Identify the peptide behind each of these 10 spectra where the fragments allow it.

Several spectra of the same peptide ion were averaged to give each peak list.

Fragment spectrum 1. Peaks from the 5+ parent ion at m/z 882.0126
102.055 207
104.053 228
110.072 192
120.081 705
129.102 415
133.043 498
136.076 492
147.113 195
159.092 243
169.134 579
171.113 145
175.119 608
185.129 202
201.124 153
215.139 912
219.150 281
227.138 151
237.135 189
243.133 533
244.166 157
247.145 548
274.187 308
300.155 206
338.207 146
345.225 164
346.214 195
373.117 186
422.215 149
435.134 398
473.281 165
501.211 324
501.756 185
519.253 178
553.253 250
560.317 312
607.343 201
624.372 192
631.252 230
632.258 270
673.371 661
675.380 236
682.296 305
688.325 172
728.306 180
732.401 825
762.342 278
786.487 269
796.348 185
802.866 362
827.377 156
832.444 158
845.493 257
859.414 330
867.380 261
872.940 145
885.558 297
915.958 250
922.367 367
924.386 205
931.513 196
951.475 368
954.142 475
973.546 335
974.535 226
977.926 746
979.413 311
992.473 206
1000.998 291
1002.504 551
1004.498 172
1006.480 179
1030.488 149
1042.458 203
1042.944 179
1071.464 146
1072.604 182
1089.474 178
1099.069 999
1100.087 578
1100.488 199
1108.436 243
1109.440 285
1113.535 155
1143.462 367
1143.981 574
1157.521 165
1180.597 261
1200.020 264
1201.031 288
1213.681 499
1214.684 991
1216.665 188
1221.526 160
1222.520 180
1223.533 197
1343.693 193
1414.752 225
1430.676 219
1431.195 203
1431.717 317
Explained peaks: immonium E = 102.06 | immonium M = 104.05 | immonium H = 110.07 | immonium F = 120.08 | immonium C(cam) = 133.04 | immonium Y = 136.08 | immonium W = 159.09 | y1 = 175.12 | b2 = 237.14 | y4-NH3²⁺ = 243.13 | y2 = 274.19 | y5-NH3²⁺ = 300.16 | int. PDC[+57.0215] = 373.12 | b4 = 422.22 | int. PDC[+57.0215]K = 501.21 | b5 = 553.25 | y6 = 673.37 | b6 = 682.30 | y13²⁺ = 802.87 | y14²⁺ = 859.41 | y15²⁺ = 915.96 | y16²⁺ = 951.48 | y24³⁺ = 954.14 | y17-NH3²⁺ = 992.47 | y17²⁺ = 1001.00 | y19²⁺ = 1099.07 | y20²⁺ = 1180.60 | y24²⁺ = 1430.68 | y24²⁺ isotope = 1431.20 | y24²⁺ 2nd isotope = 1431.72
Best match: HVANMEN[+0.9840]AN[+0.9840]STEFVPDC[+57.0215]KYPVVALITEWRDEN[+0.9840]GNVEVR (90%)

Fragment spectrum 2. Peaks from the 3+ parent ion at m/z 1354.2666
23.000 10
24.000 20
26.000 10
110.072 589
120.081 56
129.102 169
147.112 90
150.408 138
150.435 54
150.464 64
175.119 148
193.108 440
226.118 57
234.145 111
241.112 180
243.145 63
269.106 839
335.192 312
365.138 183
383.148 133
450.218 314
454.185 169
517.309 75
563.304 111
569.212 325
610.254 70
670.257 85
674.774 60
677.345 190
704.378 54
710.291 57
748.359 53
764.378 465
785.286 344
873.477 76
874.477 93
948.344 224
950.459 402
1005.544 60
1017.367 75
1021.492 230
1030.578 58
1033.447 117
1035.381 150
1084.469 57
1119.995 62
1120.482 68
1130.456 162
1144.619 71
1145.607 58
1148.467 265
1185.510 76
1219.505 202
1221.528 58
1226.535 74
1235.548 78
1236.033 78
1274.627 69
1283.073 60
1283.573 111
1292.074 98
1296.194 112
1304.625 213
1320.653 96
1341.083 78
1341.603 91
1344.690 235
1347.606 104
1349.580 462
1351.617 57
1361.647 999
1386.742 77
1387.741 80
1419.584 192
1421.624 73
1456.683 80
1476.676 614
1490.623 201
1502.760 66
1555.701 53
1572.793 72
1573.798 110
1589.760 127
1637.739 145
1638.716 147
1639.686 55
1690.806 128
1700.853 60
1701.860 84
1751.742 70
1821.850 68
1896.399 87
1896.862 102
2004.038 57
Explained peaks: immonium H = 110.07 | immonium F = 120.08 | y1-H2O = 129.10 | y1 = 147.11 | y2 = 234.15 | a2 = 241.11 | b2 = 269.11 | y3 = 335.19 | b3-H2O = 365.14 | b3 = 383.15 | y4 = 450.22 | b4 = 454.19 | y5 = 563.30 | b5 = 569.21 | b11²⁺ = 610.25 | b6 = 670.26 | b12²⁺ = 674.77 | b13²⁺ = 710.29 | b7 = 785.29 | b8 = 948.34 | b9-H2O = 1017.37 | b9 = 1035.38 | b20²⁺ = 1084.47 | b21²⁺ = 1120.00 | a10 = 1120.48 | b10-H2O = 1130.46 | b10 = 1148.47 | b22²⁺ = 1185.51 | b11 = 1219.51 | b23²⁺ = 1236.03 | b24-H2O²⁺ = 1283.57 | b25-H2O²⁺ = 1341.08 | b25-H2O²⁺ isotope = 1341.60 | b13 = 1419.58 | y26²⁺ = 1421.62 | b14 = 1490.62 | b29²⁺ = 1555.70 | b30-H2O²⁺ = 1639.69 | y35²⁺ = 1896.86
Best match: HMNADTDYSIAEAAFN[+0.9840]KGETAMTIN[+0.9840]GPWAWSN[+0.9840]IDTSK (99%)

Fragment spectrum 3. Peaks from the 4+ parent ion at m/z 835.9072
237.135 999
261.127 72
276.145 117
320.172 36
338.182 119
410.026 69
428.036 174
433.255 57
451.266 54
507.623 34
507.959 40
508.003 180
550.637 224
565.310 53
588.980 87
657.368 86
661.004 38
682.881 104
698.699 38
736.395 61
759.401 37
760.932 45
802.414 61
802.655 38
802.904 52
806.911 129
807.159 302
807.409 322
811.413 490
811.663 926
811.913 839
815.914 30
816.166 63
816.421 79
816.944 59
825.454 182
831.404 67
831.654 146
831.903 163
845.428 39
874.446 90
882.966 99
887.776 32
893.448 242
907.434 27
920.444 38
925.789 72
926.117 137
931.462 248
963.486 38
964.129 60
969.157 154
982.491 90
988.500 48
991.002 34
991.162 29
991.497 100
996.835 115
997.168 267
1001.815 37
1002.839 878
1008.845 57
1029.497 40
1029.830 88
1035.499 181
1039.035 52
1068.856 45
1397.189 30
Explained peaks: b2 = 237.14 | b3-H2O = 320.17 | b3 = 338.18 | b4-H2O = 433.26 | b4 = 451.27 | y13³⁺ = 507.62 | y13³⁺ isotope = 507.96 | y14³⁺ = 550.64 | b5 = 565.31 | y15³⁺ = 588.98 | y6 = 657.37 | y17³⁺ = 661.00 | y12²⁺ = 682.88 | y18³⁺ = 698.70 | y19³⁺ = 736.40 | y13²⁺ = 760.93 | precursor-H3PO4⁴⁺ = 811.41 | precursor-H3PO4⁴⁺ isotope = 811.66 | precursor-H3PO4⁴⁺ 2nd isotope = 811.91 | y14-NH3²⁺ = 816.94 | y14²⁺ = 825.45 | precursor-H2O⁴⁺ = 831.40 | precursor-NH3⁴⁺ = 831.65 | precursor-NH3⁴⁺ isotope = 831.90 | y15-NH3²⁺ = 874.45 | y15²⁺ = 882.97 | y25³⁺ = 964.13 | y17-NH3²⁺ = 982.49 | y17²⁺ = 991.00 | y26³⁺ = 1001.82 | y27³⁺ = 1035.50 | y18-NH3²⁺ = 1039.04
Best match: HVTLNGS[+79.9663]EESIITDDERPFVAHRPSAVQR (55%); alternatively HVTLNGSEES[+79.9663]IITDDERPFVAHRPSAVQR (35%)

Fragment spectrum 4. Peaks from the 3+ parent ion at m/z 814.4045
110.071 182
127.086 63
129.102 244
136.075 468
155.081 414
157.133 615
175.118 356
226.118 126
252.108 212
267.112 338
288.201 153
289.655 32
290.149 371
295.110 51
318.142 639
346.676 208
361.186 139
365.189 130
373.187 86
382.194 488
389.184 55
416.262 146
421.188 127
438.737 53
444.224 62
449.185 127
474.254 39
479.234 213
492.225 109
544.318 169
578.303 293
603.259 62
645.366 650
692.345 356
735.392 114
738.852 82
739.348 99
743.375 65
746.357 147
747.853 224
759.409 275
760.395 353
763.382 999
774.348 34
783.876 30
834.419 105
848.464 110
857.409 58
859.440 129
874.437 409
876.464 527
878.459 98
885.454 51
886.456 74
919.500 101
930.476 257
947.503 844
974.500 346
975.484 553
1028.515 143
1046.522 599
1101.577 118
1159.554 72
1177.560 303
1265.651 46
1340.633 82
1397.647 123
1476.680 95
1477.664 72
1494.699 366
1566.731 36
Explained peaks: immonium H = 110.07 | int. PG-CO = 127.09 | immonium Y = 136.08 | int. PG = 155.08 | y1 = 175.12 | int. APG = 226.12 | b2 = 252.11 | int. YM-CO = 267.11 | y2 = 288.20 | b5²⁺ = 289.66 | int. YM = 295.11 | int. PGY = 318.14 | b6²⁺ = 346.68 | b3 = 365.19 | b7-H2O²⁺ = 373.19 | b7²⁺ = 382.19 | int. APGY = 389.18 | y3 = 416.26 | b8²⁺ = 438.74 | int. PGYM = 449.19 | b9²⁺ = 474.25 | b4 = 479.23 | y4 = 544.32 | b5 = 578.30 | y5 = 645.37 | b6 = 692.35 | a7 = 735.39 | y13-H2O²⁺ = 738.85 | y13-H2O²⁺ isotope = 739.35 | b7-NH3 = 746.36 | y13²⁺ = 747.85 | y6 = 760.40 | b7 = 763.38 | a8 = 848.46 | y7-NH3 = 857.41 | b8-NH3 = 859.44 | y7 = 874.44 | b8 = 876.46 | a9 = 919.50 | b9-NH3 = 930.48 | b9 = 947.50 | y8 = 975.48 | y9-H2O = 1028.52 | y9 = 1046.52 | b11 = 1101.58 | y10-H2O = 1159.55 | y10 = 1177.56 | y11 = 1340.63 | y12 = 1397.65 | y13-H2O = 1476.68 | y13-NH3 = 1477.66 | y13 = 1494.70
Best match: HNINVNAIAPGYMATNN[+0.9840]TQQLR (80%); alternatively HNINVNAIAPGYMATN[+0.9840]NTQQLR (20%)

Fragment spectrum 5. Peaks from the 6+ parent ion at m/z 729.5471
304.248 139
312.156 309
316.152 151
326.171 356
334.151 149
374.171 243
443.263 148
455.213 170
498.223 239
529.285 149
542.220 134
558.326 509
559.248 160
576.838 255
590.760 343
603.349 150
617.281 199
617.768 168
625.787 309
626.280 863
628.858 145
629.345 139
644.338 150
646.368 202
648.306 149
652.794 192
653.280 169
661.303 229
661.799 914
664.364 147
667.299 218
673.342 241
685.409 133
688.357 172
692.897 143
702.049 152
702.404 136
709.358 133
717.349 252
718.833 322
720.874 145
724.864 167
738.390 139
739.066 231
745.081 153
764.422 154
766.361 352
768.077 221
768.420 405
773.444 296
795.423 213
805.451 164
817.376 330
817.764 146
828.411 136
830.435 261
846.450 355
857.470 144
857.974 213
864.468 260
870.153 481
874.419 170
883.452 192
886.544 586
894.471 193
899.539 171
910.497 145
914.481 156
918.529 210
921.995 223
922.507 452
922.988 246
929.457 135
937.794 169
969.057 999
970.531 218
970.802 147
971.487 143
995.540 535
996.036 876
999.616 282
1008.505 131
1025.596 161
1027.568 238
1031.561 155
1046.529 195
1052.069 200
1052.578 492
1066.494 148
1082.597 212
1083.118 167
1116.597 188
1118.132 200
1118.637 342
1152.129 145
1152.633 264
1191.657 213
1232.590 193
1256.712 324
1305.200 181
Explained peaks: int. PVE = 326.17 | b5²⁺ = 334.15 | int. PEF = 374.17 | y4-H2O = 443.26 | int. PVEE = 455.21 | b8²⁺ = 498.22 | y5 = 558.33 | int. PEFAN = 559.25 | b10²⁺ = 590.76 | b11-H2O²⁺ = 617.28 | b11-NH3²⁺ = 617.77 | b11²⁺ = 626.28 | y11²⁺ = 628.86 | y17³⁺ = 646.37 | b12-H2O²⁺ = 652.79 | b12-NH3²⁺ = 653.28 | b12²⁺ = 661.80 | b5 = 667.30 | y12²⁺ = 685.41 | b13-H2O²⁺ = 709.36 | b6 = 766.36 | b15-H2O²⁺ = 817.38 | y23³⁺ = 870.15 | b16-NH3²⁺ = 874.42 | y8 = 914.48 | y17²⁺ = 969.06 | y18²⁺ = 1025.60 | y9 = 1027.57 | b9 = 1066.49 | y19²⁺ = 1082.60 | y20²⁺ = 1118.13 | y20²⁺ isotope = 1118.64 | y21²⁺ = 1191.66 | y11 = 1256.71
Best match: HHQTYVNN[+0.9840]ANAALESLPEFANLPVEELITKLDQLPADKK (55%); alternatively HHQTYVN[+0.9840]NANAALESLPEFANLPVEELITKLDQLPADKK (30%); alternatively HHQTYVNNAN[+0.9840]AALESLPEFANLPVEELITKLDQLPADKK (5%)

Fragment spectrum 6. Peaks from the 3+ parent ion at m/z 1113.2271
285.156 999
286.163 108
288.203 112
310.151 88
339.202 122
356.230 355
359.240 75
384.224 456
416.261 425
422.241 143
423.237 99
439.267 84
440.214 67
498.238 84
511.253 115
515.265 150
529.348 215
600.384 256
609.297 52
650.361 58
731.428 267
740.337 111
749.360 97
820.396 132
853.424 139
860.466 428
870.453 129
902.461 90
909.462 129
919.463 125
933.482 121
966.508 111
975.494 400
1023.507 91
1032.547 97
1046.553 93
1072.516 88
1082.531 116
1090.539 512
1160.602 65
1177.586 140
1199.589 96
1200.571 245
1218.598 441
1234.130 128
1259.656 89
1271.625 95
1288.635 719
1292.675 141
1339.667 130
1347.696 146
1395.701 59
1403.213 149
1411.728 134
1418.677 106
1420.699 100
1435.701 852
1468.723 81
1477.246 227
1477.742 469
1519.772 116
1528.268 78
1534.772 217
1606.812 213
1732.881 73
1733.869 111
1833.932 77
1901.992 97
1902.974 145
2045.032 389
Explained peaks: b3 = 285.16 | b3 isotope = 286.16 | y2 = 288.20 | int. TAH = 310.15 | a4 = 356.23 | y3 = 359.24 | b4 = 384.22 | y4 = 416.26 | int. LTAH = 423.24 | int. PDVQ = 440.21 | b5-NH3 = 498.24 | int. PDVQA = 511.25 | b5 = 515.27 | y5 = 529.35 | y6 = 600.38 | y11²⁺ = 609.30 | y7 = 731.43 | b7-H2O = 740.34 | b8-H2O = 853.42 | y8 = 860.47 | b17²⁺ = 902.46 | b9-H2O = 966.51 | y9 = 975.49 | y10-NH3 = 1072.52 | y20-H2O²⁺ = 1082.53 | y22²⁺ = 1177.59 | y11-H2O = 1199.59 | y11-NH3 = 1200.57 | y23²⁺ = 1234.13 | y12-NH3 = 1271.63 | y12 = 1288.64 | y25-NH3²⁺ = 1339.67 | y26-H2O²⁺ = 1403.21 | y13-NH3 = 1418.68 | y13 = 1435.70 | y27-H2O²⁺ = 1468.72 | y27²⁺ = 1477.74 | y14 = 1534.77 | b16 = 1732.88 | y16 = 1733.87 | b18 = 1902.97 | y19 = 2045.03
Best match: GLNVMQN[+0.9840]LLTAHPDVQAVFAQNDEMALGALR (99%)

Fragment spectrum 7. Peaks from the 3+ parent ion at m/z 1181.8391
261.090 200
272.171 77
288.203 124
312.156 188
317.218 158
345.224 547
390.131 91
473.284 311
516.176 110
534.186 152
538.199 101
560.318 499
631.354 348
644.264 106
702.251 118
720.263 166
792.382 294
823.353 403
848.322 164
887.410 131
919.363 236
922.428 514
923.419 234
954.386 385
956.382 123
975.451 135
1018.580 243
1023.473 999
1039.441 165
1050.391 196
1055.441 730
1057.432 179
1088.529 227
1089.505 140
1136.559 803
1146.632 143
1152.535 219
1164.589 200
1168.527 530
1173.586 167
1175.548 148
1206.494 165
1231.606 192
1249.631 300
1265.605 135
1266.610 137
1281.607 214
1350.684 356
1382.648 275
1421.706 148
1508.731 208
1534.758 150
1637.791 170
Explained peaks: int. ME = 261.09 | y2 = 288.20 | y3 = 345.22 | int. MEE = 390.13 | y4 = 473.28 | b5-H2O = 516.18 | b5 = 534.19 | y5 = 560.32 | y6 = 631.35 | b6-H2O = 702.25 | b6 = 720.26 | b7 = 848.32 | b8 = 919.36 | y8 = 922.43 | y8 isotope = 923.42 | y9 = 1023.47 | b9 = 1050.39 | y10 = 1136.56 | b11 = 1206.49 | y11 = 1249.63 | y12 = 1350.68 | y13 = 1421.71 | y14 = 1508.73 | y15 = 1637.79
Best match: GSMEEWQAMGVM[+15.9949]NYEM[+15.9949]ESATLLTMC[+57.0215]ASQGLR (90%); alternatively GSMEEWQAM[+15.9949]GVM[+15.9949]NYEMESATLLTMC[+57.0215]ASQGLR (5%)

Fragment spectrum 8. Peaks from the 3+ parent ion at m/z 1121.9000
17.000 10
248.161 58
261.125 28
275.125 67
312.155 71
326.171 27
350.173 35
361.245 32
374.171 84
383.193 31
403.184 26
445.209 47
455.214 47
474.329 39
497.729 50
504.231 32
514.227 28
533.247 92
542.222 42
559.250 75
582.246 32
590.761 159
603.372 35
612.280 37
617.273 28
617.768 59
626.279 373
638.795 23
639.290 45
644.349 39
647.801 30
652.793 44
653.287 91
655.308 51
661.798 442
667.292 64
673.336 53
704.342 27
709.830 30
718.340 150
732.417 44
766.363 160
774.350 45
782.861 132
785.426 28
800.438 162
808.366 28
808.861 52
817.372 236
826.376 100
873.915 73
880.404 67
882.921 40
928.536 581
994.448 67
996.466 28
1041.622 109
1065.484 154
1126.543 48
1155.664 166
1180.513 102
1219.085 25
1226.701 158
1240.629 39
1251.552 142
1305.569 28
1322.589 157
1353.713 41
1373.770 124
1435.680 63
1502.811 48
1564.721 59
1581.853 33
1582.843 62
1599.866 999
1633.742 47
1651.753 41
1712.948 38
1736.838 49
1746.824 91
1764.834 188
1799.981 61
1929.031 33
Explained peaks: y2 = 248.16 | b2 = 275.13 | int. PVE = 326.17 | y3 = 361.25 | int. PEF = 374.17 | b3 = 403.18 | int. PEFA = 445.21 | int. PVEE = 455.21 | y4 = 474.33 | b8²⁺ = 497.73 | b4 = 504.23 | b9²⁺ = 533.25 | int. PEFAN = 559.25 | b10-NH3²⁺ = 582.25 | b10²⁺ = 590.76 | y5 = 603.37 | b11-H2O²⁺ = 617.27 | b11-NH3²⁺ = 617.77 | b11²⁺ = 626.28 | b12-H2O²⁺ = 652.79 | b12-NH3²⁺ = 653.29 | b12²⁺ = 661.80 | b5 = 667.29 | b13-NH3²⁺ = 709.83 | b13²⁺ = 718.34 | y6 = 732.42 | b6 = 766.36 | b14-NH3²⁺ = 774.35 | b14²⁺ = 782.86 | y14²⁺ = 800.44 | b15-H2O²⁺ = 817.37 | b15²⁺ = 826.38 | b16-H2O²⁺ = 873.92 | b7 = 880.40 | b16²⁺ = 882.92 | y8 = 928.54 | b8 = 994.45 | y9 = 1041.62 | b9 = 1065.48 | y10 = 1155.66 | b10 = 1180.51 | y11 = 1226.70 | b11 = 1251.55 | b12-NH3 = 1305.57 | b12 = 1322.59 | y12 = 1373.77 | b13 = 1435.68 | y13 = 1502.81 | b14 = 1564.72 | y14-H2O = 1581.85 | y14-NH3 = 1582.84 | y14 = 1599.87 | b15-H2O = 1633.74 | b15 = 1651.75 | y15 = 1712.95 | a16 = 1736.84 | b16-H2O = 1746.82 | b16 = 1764.83 | y16 = 1799.98 | y17 = 1929.03
Best match: HHQTYVNNAN[+0.9840]AALESLPEFANLPVEELITK (99%)

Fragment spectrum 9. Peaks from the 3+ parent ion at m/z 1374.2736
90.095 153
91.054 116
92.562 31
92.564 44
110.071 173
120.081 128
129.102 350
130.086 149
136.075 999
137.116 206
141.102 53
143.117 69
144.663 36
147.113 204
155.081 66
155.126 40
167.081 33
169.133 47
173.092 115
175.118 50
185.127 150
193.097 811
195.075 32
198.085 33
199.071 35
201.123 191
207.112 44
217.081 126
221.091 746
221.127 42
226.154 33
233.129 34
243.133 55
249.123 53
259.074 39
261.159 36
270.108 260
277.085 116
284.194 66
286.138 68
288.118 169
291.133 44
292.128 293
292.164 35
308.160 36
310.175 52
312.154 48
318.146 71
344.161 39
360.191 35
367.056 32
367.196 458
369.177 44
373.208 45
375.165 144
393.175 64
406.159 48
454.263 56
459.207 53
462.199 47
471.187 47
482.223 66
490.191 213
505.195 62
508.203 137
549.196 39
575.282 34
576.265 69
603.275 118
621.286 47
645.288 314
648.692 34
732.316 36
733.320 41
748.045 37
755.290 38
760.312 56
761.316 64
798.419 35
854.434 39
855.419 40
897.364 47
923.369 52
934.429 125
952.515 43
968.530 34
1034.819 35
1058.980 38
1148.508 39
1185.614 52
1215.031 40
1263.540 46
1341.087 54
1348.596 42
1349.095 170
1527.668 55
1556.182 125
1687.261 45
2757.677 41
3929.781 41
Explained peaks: immonium H = 110.07 | immonium F = 120.08 | y1-H2O = 129.10 | y1-NH3 = 130.09 | immonium Y = 136.08 | y1 = 147.11 | int. AT-H2O = 155.08 | int. AT = 173.09 | a2 = 193.10 | int. TD-H2O = 199.07 | int. TD = 217.08 | b2 = 221.09 | int. IE = 243.13 | int. EM[+15.9949]-H2O = 259.07 | int. ATD-H2O = 270.11 | int. EM[+15.9949] = 277.09 | int. IGI = 284.19 | int. DGI = 286.14 | int. ATD = 288.12 | b3 = 292.13 | y2-H2O = 292.16 | y2 = 310.18 | int. M[+15.9949]IG = 318.15 | y3 = 367.20 | b4-H2O = 375.17 | b4 = 393.18 | int. TDIE = 459.21 | y4 = 482.22 | b5-H2O = 490.19 | int. DIEM[+15.9949] = 505.20 | b5 = 508.20 | b6-H2O = 603.28 | b6 = 621.29 | y5 = 645.29 | b7-H2O = 732.32 | y6 = 760.31 | b8 = 897.36 | y7 = 923.37 | y22²⁺ = 1349.10 | y25²⁺ = 1527.67 | y26²⁺ = 1556.18
Best match: GYATDIEM[+15.9949]IGIEDGIVEFHRN[+0.9840]NETTSC[+57.0215]KYDYDGYK (50%); alternatively GYATDIEM[+15.9949]IGIEDGIVEFHRNN[+0.9840]ETTSC[+57.0215]KYDYDGYK (40%)

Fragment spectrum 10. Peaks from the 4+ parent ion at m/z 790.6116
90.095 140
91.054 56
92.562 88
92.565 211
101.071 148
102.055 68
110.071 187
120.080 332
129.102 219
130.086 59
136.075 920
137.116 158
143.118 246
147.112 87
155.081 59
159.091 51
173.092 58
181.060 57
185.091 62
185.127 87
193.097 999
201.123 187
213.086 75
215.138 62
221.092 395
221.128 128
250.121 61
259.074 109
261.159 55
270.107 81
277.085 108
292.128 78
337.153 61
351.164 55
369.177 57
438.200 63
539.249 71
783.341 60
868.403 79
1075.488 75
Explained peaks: immonium E = 102.06 | immonium H = 110.07 | immonium F = 120.08 | y1-H2O = 129.10 | y1-NH3 = 130.09 | immonium Y = 136.08 | y1 = 147.11 | int. AT-H2O = 155.08 | int. AT = 173.09 | a2 = 193.10 | b2 = 221.09 | y2 = 250.12 | int. EM[+15.9949]-H2O = 259.07 | int. EM[+15.9949] = 277.09 | b3 = 292.13 | y3 = 337.15 | y4 = 438.20 | y5 = 539.25 | y15²⁺ = 868.40 | y19²⁺ = 1075.49
Best match: GYATDIEM[+15.9949]IGIEDGIVEFHRN[+0.9840]NETTSCK (75%); alternatively GYATDIEM[+15.9949]IGIEDGIVEFHRNN[+0.9840]ETTSCK (15%)

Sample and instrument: The biological source of the sample is Escherichia coli. Precursors were fragmented using HCD.